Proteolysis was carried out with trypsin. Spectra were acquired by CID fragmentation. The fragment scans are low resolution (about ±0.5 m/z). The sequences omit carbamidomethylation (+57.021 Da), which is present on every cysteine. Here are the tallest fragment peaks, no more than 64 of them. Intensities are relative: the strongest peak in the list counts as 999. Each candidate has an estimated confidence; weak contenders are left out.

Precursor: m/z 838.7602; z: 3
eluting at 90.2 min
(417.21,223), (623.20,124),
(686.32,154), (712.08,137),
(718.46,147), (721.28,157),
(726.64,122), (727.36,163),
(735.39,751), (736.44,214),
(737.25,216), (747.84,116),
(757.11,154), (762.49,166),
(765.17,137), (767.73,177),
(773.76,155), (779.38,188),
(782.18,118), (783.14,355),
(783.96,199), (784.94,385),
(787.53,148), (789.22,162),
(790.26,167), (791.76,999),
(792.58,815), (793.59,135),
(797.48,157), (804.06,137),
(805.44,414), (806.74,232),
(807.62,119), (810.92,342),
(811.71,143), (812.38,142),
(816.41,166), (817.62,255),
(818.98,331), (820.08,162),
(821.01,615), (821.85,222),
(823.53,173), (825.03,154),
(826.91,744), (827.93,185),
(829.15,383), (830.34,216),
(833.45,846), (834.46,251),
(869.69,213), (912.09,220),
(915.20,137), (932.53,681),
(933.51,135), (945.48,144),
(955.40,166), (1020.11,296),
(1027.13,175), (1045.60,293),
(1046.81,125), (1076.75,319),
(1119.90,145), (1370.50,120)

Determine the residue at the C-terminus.
The residue is arginine (R).

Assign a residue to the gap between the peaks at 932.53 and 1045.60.
The distance between the peaks is 113.07, which fits the residue mass of leucine or isoleucine (L/I), 113.08.

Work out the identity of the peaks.
y5 (623.20), y7 (833.45), y7++ (417.21), y8 (932.53), y9 (1045.60), y13++ (762.49), b12 (1370.50), b13++ (735.39), b14++ (791.76), b18++ (1020.11), b19++ (1076.75), b20++ (1119.90), y6-H2O (718.46), y7-NH3 (816.41), b7-H2O (721.28), y7 isotope (834.46), y8 isotope (933.51)

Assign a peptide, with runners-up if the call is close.
1) GFSGNLYHDYTDVLVPLFLSTR	0.99

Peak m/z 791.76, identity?
Ion b14++ is the peak at m/z 791.76: the first 14 residues (GFSGNLYHDYTDVL), charge 2+.

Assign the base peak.
m/z: 791.76 | Ion: b14++ | Description: the first 14 residues (GFSGNLYHDYTDVL), charge 2+

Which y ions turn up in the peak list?
y5, y7, y8, y9 and y13.